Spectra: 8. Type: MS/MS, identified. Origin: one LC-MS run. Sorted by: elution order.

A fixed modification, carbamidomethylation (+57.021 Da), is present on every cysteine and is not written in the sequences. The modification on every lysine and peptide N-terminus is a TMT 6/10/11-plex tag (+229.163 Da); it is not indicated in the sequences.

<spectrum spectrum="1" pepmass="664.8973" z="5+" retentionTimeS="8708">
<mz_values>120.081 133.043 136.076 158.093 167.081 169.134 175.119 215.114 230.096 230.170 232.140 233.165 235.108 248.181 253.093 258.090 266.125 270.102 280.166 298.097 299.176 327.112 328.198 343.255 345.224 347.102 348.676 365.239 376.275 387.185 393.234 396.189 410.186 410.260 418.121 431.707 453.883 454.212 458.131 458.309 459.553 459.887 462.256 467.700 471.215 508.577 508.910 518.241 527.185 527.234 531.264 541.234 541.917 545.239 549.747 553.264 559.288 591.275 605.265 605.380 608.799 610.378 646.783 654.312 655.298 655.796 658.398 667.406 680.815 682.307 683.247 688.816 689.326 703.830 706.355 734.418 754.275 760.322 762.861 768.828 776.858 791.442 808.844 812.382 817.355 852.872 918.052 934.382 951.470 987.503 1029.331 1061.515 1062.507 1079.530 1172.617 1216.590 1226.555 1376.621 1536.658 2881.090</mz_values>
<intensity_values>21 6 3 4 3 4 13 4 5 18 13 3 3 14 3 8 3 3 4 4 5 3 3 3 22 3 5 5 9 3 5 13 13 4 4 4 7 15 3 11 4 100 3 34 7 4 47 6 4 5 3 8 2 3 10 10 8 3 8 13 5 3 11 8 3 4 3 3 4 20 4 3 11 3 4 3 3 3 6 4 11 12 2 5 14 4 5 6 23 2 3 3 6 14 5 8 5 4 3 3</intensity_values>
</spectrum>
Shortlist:
1. YCEHDFQM(+15.99)LFAPCCHQCGEFIIGR: good
Share of listed intensity explained: 48%
Peak annotations:
467.700  b5^2
951.470  y8
345.224  y3
120.081  Imm-F
682.307  b3
230.170  tag ion
1079.530  y9
817.355  y13^2
605.380  y5
175.119  y1
410.186  b4^2
232.140  y2
791.442  y7
458.309  y4
553.264  b2
541.234  b6^2
1216.590  y10
605.265  b7^2
654.312  a3
258.090  internal-PC
133.043  Imm-C(cam)
1062.507  y9-NH3
393.234  b1
365.239  a1
230.096  internal-PC-CO
608.799  y10^2
418.121  internal-PCC
1376.621  y11
158.093  y1-NH3
215.114  y2-NH3
852.872  y14^2
768.828  y12^2
298.097  internal-CH
688.816  y11^2
531.264  y9-H2O^2
328.198  y3-NH3
253.093  internal-HD
266.125  internal-HQ
136.076  Imm-Y
1536.658  y12
347.102  internal-CGE
734.418  y6
545.239  y13^3
760.322  y12-NH3^2
270.102  internal-CH-CO
1061.515  y9-H2O

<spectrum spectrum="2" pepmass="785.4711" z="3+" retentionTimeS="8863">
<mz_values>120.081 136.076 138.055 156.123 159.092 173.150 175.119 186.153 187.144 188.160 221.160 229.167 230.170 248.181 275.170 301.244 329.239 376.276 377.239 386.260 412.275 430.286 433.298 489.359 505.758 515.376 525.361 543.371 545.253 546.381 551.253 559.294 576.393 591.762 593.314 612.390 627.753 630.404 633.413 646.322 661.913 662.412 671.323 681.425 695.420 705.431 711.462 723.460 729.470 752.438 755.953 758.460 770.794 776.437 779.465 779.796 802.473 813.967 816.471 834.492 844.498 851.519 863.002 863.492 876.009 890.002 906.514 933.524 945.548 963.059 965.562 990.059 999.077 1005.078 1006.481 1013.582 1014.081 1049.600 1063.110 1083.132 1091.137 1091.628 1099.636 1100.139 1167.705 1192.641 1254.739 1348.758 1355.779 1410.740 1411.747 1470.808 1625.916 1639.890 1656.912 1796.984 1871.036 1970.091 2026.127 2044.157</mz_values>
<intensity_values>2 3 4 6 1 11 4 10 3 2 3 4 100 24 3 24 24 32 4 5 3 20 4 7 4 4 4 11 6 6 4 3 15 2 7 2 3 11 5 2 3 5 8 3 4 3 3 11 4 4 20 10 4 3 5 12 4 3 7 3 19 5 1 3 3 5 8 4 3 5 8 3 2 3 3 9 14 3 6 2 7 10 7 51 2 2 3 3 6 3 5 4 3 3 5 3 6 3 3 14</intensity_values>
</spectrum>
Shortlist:
1. VTISVDTSKNQFSLK: firm
Share of listed intensity explained: 57%
Peak annotations:
230.170  tag ion
376.276  y1
329.239  b1
301.244  a1
430.286  b2
755.953  y9^2
844.498  b6
576.393  y3
1014.081  y14^2 iso1
779.796  p-NH3^3
630.404  b4
543.371  b3
723.460  y4
1013.582  y14^2
965.562  y6
906.514  y12^2
489.359  y2
816.471  b11^2
851.519  y5
890.002  b12^2
779.465  p-H2O^3
662.412  y7^2 iso1
963.059  y13^2
933.524  b13^2
695.420  b9^2
752.438  b10^2
515.376  a3
525.361  b3-H2O
729.470  b5
990.059  b14^2
661.913  y7^2
711.462  b5-H2O
945.548  b7
705.431  y8^2
834.492  y5-NH3
412.275  b2-H2O
1625.916  y10
1005.078  y14-NH3^2
120.081  Imm-F
612.390  b4-H2O
863.002  y11^2

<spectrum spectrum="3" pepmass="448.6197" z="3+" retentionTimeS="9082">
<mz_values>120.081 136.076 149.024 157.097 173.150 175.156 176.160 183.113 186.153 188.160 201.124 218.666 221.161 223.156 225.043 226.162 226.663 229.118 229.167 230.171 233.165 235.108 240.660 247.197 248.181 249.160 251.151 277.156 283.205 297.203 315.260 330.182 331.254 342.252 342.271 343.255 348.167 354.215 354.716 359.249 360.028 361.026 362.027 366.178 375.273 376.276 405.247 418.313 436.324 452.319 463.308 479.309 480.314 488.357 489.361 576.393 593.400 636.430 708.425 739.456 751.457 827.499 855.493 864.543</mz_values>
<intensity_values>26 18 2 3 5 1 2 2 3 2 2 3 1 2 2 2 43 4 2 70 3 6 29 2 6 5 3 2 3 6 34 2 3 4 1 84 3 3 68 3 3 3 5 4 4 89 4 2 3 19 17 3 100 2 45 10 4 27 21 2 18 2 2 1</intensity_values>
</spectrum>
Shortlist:
1. IHLDFLK: firm
Share of listed intensity explained: 77%
Peak annotations:
480.314  b2
376.276  y1
343.255  b1
230.171  tag ion
354.716  b4^2
489.361  y2
315.260  a1
240.660  b2^2
636.430  y3
120.081  Imm-F
708.425  b4
452.319  a2
751.457  y4
297.203  b3^2
229.118  internal-LD
593.400  b3
366.178  internal-HLD
251.151  internal-HL
359.249  y1-NH3
201.124  internal-LD-CO
223.156  internal-HL-CO
855.493  b5
827.499  a5
864.543  y5

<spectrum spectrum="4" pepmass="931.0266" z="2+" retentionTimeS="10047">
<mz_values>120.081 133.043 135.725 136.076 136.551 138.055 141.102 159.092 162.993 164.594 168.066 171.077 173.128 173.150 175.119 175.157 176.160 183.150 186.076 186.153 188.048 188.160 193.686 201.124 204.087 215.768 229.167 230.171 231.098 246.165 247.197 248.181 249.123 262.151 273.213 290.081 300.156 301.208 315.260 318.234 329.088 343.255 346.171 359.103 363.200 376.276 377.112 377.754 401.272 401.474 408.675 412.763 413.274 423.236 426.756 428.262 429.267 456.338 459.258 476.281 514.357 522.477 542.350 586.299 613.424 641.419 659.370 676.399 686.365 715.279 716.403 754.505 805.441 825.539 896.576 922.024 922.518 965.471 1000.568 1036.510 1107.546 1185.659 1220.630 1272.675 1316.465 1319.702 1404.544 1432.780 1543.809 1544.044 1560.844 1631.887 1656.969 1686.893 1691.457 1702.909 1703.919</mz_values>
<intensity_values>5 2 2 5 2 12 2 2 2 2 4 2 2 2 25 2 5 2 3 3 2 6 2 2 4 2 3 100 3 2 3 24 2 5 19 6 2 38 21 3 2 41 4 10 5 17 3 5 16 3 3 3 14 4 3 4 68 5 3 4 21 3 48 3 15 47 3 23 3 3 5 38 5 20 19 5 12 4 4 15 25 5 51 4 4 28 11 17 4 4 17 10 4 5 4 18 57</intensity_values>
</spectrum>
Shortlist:
1. AQLVLAACESLLTSR: firm
Share of listed intensity explained: 66%
Peak annotations:
230.171  tag ion
429.267  b2
1220.630  y11
542.350  b3
641.419  b4
754.505  b5
301.208  b1
1319.702  y12
175.119  y1
1107.546  y10
676.399  y6
514.357  a3
825.539  b6
273.213  a1
896.576  b7
1432.780  y13
1560.844  y14
401.272  a2
613.424  a4
1036.510  y9
922.518  p-NH3^2
359.103  internal-CES-H2O
290.081  internal-CE
363.200  y3
262.151  y2
1185.659  b9
805.441  y7
922.024  p-H2O^2
1272.675  b10
965.471  y8
476.281  y4
1543.809  y14-NH3
346.171  y3-NH3
659.370  y6-NH3
377.112  internal-CES
459.258  y4-NH3
201.124  internal-SL
133.043  Imm-C(cam)
173.128  internal-SL-CO

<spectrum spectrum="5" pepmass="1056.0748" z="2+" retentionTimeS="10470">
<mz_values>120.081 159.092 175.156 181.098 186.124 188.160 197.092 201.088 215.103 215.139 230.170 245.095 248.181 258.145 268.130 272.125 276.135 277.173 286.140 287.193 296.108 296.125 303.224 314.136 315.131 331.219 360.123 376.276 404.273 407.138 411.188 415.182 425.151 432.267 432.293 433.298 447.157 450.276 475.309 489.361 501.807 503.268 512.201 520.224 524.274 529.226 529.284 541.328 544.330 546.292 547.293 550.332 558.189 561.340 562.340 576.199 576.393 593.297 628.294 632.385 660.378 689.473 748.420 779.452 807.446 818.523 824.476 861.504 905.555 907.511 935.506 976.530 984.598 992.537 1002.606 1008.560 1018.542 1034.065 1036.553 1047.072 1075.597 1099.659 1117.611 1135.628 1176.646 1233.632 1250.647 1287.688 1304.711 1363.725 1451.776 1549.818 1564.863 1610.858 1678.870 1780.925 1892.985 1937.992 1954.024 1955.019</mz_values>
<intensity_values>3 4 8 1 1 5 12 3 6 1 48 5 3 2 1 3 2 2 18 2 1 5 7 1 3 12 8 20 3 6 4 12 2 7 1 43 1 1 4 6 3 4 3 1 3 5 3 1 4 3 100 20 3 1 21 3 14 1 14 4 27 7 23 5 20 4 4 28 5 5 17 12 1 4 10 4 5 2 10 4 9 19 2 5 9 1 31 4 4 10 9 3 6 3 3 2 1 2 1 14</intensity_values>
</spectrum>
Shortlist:
1. TTDIFQTVDLWEGK: firm
Share of listed intensity explained: 66%
Peak annotations:
547.293  b3
230.170  tag ion
433.298  y2
1250.647  b9
861.504  y5
660.378  b4
748.420  y4
562.340  y3
807.446  b5
376.276  y1
935.506  b6
331.219  b1
976.530  y6
1036.553  b7
1363.725  b10
1176.646  y8
1075.597  y7
1451.776  y10
432.267  b2
303.224  a1
215.103  internal-VD
1564.863  y11
1018.542  b7-H2O
779.452  a5
1135.628  b8
907.511  a6
1047.072  p-H2O^2
1287.688  y9-NH3
544.330  y3-H2O
1304.711  y9
159.092  Imm-W
1008.560  a7
632.385  a4
1678.870  b12
120.081  Imm-F
404.273  a2
529.284  b3-H2O
1549.818  b11
1780.925  y13
276.135  internal-FQ
1117.611  b8-H2O
1233.632  b9-NH3

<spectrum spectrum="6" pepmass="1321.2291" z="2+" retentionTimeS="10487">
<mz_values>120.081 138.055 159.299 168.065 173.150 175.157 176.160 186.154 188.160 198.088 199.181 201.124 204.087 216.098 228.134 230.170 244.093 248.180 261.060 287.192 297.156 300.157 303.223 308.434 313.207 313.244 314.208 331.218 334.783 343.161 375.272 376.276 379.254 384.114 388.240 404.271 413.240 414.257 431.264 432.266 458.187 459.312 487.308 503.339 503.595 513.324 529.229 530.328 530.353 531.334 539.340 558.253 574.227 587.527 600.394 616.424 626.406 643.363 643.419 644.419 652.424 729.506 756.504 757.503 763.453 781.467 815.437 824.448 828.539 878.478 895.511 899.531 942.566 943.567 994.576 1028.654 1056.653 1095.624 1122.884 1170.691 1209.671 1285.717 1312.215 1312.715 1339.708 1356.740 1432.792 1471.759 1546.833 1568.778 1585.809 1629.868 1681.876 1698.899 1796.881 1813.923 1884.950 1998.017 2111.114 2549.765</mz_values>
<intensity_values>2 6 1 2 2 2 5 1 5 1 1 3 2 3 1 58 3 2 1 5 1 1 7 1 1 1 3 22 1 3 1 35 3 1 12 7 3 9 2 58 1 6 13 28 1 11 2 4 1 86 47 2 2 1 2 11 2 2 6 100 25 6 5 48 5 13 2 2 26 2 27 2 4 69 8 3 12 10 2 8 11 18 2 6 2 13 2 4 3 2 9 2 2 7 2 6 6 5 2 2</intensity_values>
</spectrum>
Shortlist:
1. TTVLLADINDFNTVNEIYK: firm
Share of listed intensity explained: 87%
Peak annotations:
644.419  b4
531.334  b3
943.567  b7
432.266  b2
230.170  tag ion
757.503  b5
539.340  y2
376.276  y1
503.339  a3
895.511  y5
828.539  b6
652.424  y3
331.218  b1
1285.717  b10
1356.740  y9
781.467  y4
1056.653  b8
1209.671  y8
616.424  a4
513.324  b3-H2O
1095.624  y7
1585.809  y11
414.257  b2-H2O
994.576  y6
1170.691  b9
404.271  a2
303.223  a1
1698.899  y12
729.506  a5
1312.715  p-NH3^2
1884.950  y14
1813.923  y13
763.453  y4-H2O
1471.759  y10
201.124  internal-TV
244.093  internal-NE
314.208  internal-TVL
216.098  internal-NT
1546.833  b12
1028.654  a8
343.161  internal-DIN
413.240  internal-LLAD
1432.792  b11
2111.114  y16
1629.868  b13-H2O
1681.876  y12-NH3
120.081  Imm-F
1339.708  y9-NH3
1796.881  y13-NH3
1568.778  y11-NH3
1312.215  p-H2O^2
878.478  y5-NH3
626.406  b4-H2O
198.088  internal-NT-H2O
300.157  internal-LAD
458.187  internal-DIND
228.134  internal-IN

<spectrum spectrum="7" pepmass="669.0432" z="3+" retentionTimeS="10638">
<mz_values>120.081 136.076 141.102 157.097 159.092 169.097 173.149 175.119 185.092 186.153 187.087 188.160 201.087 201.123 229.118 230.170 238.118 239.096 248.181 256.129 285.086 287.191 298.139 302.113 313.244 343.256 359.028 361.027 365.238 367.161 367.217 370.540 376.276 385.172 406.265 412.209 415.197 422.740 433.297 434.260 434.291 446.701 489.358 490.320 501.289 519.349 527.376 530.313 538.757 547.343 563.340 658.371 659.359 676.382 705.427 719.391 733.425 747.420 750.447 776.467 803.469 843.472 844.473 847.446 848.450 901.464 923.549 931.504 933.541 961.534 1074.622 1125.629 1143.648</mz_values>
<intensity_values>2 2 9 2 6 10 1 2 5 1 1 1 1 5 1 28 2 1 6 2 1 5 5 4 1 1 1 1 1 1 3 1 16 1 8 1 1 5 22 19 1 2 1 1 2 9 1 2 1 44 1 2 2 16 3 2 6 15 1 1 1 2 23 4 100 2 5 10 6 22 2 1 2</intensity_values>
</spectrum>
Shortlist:
1. GFIWDLISPAENGK: firm
Share of listed intensity explained: 87%
Peak annotations:
848.450  b5
547.343  b3
230.170  tag ion
844.473  y6
433.297  y2
961.534  b6
434.260  b2
376.276  y1
676.382  y4
747.420  y5
931.504  y7
169.097  internal-PA
519.349  a3
141.102  internal-PA-CO
406.265  a2
933.541  a6
159.092  Imm-W
733.425  b4
422.740  y6^2
201.123  internal-IS
185.092  internal-SP
287.191  b1
298.139  internal-PAE
302.113  internal-WD
705.427  a4
157.097  internal-SP-CO
256.129  internal-SPA
1074.622  b7
658.371  y4-H2O
659.359  y4-NH3
530.313  y3-NH3
120.081  Imm-F
1143.648  b8-H2O
238.118  internal-SPA-H2O
201.087  internal-AE
415.197  internal-IWD
229.118  internal-DL
385.172  internal-SPAE

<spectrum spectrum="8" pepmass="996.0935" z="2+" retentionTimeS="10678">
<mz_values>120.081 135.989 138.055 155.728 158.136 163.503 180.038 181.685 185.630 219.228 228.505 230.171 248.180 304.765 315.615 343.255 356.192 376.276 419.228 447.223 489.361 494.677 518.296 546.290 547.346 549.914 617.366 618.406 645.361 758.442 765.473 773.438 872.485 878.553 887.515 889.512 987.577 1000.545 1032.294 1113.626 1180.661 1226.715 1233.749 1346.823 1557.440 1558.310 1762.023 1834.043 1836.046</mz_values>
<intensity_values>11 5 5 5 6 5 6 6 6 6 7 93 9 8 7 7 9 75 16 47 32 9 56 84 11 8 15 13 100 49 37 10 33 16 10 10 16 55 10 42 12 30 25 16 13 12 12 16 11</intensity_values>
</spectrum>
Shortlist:
1. GCVVLNQLLFELK: firm
Share of listed intensity explained: 79%
Peak annotations:
645.361  b4
230.171  tag ion
546.290  b3
376.276  y1
518.296  a3
1000.545  b7
758.442  b5
447.223  b2
1113.626  b8
765.473  y4
872.485  b6
489.361  y2
1226.715  b9
1233.749  y8
419.228  a2
878.553  y5
1346.823  y9
987.577  p-NH3^2
617.366  y8^2
618.406  y3
120.081  Imm-F
356.192  internal-LNQ

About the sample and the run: The biological material was derived from Homo sapiens. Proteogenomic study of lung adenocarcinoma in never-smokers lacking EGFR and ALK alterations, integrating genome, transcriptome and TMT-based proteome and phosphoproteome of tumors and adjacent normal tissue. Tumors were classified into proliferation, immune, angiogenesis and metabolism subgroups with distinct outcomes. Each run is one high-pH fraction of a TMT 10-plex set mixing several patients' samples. Sample details: material: lung tissue; clinical group: never-smoker lung adenocarcinoma without EGFR or ALK alteration; extract: tryptic peptides, high-pH reversed-phase fraction, global proteome; fraction: 23. Protein cleavage by trypsin. The instrument was Q Exactive, and the fragmentation method was HCD.